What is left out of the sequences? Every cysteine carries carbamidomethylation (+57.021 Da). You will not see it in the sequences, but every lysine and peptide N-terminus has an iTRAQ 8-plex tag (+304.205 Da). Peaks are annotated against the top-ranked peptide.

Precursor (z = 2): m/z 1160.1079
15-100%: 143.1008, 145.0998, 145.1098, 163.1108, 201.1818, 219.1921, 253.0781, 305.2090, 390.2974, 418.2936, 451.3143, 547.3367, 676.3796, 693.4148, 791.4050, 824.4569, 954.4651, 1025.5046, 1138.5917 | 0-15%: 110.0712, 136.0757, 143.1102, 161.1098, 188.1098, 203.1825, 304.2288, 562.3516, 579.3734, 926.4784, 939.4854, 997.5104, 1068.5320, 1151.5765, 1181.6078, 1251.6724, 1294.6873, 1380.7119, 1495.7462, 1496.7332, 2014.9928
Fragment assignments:
  451.3143 y1
  579.3734 y2
  693.4148 y3
  824.4569 y4
  939.4854 y5
  1068.5320 y6
  1181.6078 y7
  1294.6873 y8
  418.2936 b1
  547.3367 b2
  676.3796 b3
  791.4050 b4
  954.4651 b5
  1025.5046 b6
  1138.5917 b7
  1251.6724 b8
  1380.7119 b9
  1495.7462 b10
  562.3516 y2-17
  390.2974 a1
  926.4784 a5
  997.5104 a6
  1151.5765 parent-17^2
  136.0757 Imm-Y
  305.2090 cleaved tag
Rank 1: LEEDYALLEDMNQK
Confidence in the match: high, 99%
Mods: only the fixed ones; Chemical formula: C87[13C]14H163N23[15N]2O34S; Monoisotopic mass: 2318.1925 Da; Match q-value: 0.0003; Observed mass: 2318.201 Da; Stretches of unproven order: none

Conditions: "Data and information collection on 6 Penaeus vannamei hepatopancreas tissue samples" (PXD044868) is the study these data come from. The sample was prepared from Penaeus vannamei. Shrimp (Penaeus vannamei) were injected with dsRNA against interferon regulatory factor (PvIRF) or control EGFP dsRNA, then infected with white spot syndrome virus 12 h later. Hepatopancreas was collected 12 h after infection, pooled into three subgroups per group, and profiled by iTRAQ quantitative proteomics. Conditions of this sample: material: hepatopancreas; treatment: white spot syndrome virus infection; time: 12 h post infection. Enzyme: trypsin. The mass spectrometer used for acquisition was Q Exactive HF.